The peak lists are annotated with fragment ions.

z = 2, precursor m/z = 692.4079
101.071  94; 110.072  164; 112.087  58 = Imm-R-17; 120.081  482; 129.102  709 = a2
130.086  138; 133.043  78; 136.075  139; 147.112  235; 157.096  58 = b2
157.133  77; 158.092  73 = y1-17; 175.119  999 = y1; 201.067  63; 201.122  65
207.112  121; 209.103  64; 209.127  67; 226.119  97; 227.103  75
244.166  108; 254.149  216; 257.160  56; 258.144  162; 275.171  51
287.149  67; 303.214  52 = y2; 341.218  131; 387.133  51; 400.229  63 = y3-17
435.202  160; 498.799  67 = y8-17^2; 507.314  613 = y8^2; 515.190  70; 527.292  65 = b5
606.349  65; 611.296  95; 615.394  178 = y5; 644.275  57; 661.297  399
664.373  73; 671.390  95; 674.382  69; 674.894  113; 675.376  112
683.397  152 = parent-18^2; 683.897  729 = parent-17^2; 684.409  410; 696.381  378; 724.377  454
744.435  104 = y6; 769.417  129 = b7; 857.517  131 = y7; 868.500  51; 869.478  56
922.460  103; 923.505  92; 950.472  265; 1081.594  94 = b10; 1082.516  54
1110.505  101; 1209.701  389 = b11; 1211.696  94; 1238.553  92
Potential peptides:
  GVVDRLEVVNKR, probability 99%
Mods: none
Formula: C59H106N20O18
Explained intensity: 43%
Bond coverage: 7 of 11
Protein match: AFG3 like matrix AAA peptidase subunit 2 (Afg3l2, F1LN92)
Organism: Rattus norvegicus

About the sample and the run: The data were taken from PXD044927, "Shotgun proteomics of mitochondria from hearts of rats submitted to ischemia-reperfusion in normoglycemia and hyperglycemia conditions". Sample origin: Rattus norvegicus. The sample: material: cardiac mitochondria; treatment: ex vivo ischemia-reperfusion; medium: hyperglycemic Krebs-Henseleit buffer. Cleaved with trypsin. MS instrument: Q Exactive HF.